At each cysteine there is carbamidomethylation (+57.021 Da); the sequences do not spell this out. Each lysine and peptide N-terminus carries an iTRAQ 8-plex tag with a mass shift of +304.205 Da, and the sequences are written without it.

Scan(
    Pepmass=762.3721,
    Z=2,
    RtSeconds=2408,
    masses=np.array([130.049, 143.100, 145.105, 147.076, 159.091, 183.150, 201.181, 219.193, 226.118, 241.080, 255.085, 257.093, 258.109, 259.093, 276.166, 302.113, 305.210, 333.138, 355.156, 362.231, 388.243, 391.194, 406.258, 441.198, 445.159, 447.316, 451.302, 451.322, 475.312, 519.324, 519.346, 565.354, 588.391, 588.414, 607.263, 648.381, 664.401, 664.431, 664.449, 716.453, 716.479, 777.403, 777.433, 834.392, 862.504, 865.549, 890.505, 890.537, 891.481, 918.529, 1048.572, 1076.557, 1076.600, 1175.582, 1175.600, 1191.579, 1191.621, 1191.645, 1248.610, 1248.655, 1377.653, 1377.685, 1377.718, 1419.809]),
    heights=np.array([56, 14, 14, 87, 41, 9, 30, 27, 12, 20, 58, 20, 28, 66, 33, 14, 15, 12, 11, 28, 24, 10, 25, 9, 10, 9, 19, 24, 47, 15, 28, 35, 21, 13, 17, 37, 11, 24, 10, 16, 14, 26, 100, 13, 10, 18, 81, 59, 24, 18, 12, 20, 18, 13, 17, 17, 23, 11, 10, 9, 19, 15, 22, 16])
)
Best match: TIEELWDGEQ
Chance of being right: 99%
Not ruled out: nothing close
PTMs: only the fixed ones
Error: -10.6 ppm
Explained intensity: 40%
Species: Arachis hypogaea
Stretches of unproven order: none
Peaks accounted for: 147.076 -> y(1)+; 333.138 -> y(3)+; 406.258 -> b(1)+; 519.346 -> b(2)+; 648.381 -> b(3)+; 777.433 -> b(4)+; 890.505 -> b(5)+; 1076.600 -> b(6)+; 1191.621 -> b(7)+; 1248.655 -> b(8)+; 1377.685 -> b(9)+; 130.049 -> y(1)-NH3+; 258.109 -> y(2)-H2O+; 259.093 -> y(2)-NH3+; 159.091 -> W immonium

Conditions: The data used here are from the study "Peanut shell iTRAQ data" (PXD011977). Source species: Arachis hypogaea. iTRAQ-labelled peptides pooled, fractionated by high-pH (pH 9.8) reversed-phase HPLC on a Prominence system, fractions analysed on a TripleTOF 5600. The enzyme used for digestion was trypsin. Tandem mass spectra were obtained on TripleTOF 5600.